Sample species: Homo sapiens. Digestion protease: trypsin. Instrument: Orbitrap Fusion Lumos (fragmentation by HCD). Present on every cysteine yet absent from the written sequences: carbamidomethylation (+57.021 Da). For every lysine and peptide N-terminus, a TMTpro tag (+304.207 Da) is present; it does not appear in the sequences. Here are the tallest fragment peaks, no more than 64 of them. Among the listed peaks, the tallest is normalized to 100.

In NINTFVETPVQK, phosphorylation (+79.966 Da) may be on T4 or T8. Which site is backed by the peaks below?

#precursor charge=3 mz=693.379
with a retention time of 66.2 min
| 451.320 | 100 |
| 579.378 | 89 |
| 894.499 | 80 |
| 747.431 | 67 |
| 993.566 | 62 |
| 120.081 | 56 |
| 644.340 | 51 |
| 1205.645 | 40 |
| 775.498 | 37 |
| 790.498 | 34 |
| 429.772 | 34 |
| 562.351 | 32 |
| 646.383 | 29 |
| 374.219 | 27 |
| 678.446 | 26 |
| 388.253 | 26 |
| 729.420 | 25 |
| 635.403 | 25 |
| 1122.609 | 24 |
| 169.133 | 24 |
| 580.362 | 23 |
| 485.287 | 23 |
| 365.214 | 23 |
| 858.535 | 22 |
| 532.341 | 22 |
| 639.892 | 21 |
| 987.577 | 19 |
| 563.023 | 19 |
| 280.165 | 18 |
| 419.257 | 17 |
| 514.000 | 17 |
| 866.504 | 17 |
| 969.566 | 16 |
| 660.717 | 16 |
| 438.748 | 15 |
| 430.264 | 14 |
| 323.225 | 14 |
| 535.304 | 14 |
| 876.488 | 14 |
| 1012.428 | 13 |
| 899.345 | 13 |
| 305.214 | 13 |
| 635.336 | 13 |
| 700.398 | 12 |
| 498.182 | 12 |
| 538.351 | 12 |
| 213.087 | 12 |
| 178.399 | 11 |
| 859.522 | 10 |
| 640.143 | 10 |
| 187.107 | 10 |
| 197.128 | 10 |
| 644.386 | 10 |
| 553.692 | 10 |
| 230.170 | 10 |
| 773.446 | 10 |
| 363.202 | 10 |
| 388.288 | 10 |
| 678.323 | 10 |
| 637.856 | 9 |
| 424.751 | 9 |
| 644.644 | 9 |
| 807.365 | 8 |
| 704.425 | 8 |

The modification resides on T8; written in full, NINTFVET[Phospho]PVQK. Supporting ion data: b4 at 747.431, b5 at 894.499 and b6 at 993.566. Fit: T8, not T4.

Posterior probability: 99%
Annotated peaks: 120.081: immonium F; 169.133: internal PV-CO; 197.128: internal PV; 305.214: tag ion; 388.253: y4(2+); 419.257: b1; 429.772: y5-H3PO4(2+); 451.320: y1; 532.341: b2; 562.351: y2-NH3; 579.378: y2; 646.383: b3; 660.717: p-H3PO4(3+); 678.446: y3; 729.420: b4-H2O; 747.431: b4; 775.498: y4; 858.535: y5-H3PO4; 866.504: a5; 876.488: b5-H2O; 894.499: b5; 987.577: y6-H3PO4; 993.566: b6; 1122.609: b7; 1205.645: b8-H3PO4